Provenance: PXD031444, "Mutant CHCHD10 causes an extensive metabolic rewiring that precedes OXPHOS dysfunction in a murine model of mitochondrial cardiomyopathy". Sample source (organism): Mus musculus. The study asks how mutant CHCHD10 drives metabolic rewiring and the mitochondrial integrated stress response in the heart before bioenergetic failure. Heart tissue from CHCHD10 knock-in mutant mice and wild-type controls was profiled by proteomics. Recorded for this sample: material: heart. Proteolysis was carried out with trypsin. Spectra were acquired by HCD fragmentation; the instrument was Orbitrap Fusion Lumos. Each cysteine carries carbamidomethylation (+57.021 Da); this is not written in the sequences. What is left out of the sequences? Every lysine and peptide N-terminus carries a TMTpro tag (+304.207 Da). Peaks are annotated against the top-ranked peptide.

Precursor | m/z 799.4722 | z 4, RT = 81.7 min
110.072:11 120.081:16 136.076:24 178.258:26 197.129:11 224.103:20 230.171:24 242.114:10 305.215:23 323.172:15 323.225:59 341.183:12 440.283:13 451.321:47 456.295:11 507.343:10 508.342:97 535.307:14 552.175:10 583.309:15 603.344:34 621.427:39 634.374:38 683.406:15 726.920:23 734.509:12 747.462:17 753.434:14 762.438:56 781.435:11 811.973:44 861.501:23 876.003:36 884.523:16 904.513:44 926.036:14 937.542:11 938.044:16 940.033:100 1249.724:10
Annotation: [(224.10, "internal PGS-H2O"), (242.11, "internal PGS"), (305.22, "cleaved tag"), (341.18, "internal PGSV"), (451.32, "y1"), (456.30, "b3++"), (508.34, "y2"), (583.31, "internal PGSVLE"), (621.43, "y3"), (683.41, "b8++"), (726.92, "b9++"), (734.51, "y4"), (753.43, "b10-H2O++"), (762.44, "b10++"), (811.97, "b11++"), (876.00, "b12++"), (904.51, "b13++"), (940.03, "b14++")]
Best hit: SSKPAASQSAVQGAPGSVLEILGK
Chance of being right: 99%
Mods: only the fixed ones; Molecular formula: C122[13C]21H243N31[15N]6O43; Theoretical neutral mass: 3193.8492 Da; Precursor mass error: +3.3 ppm; Bond coverage: 12 of 23; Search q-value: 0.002; Protein match: Phenylalanine--tRNA ligase, mitochondrial (Fars2, Q99M01); Neutral mass: 3193.860 Da; Termini: one end was not made by the enzyme; Residues the ladder does not order: S1-K3, P4-Q8, P15-E20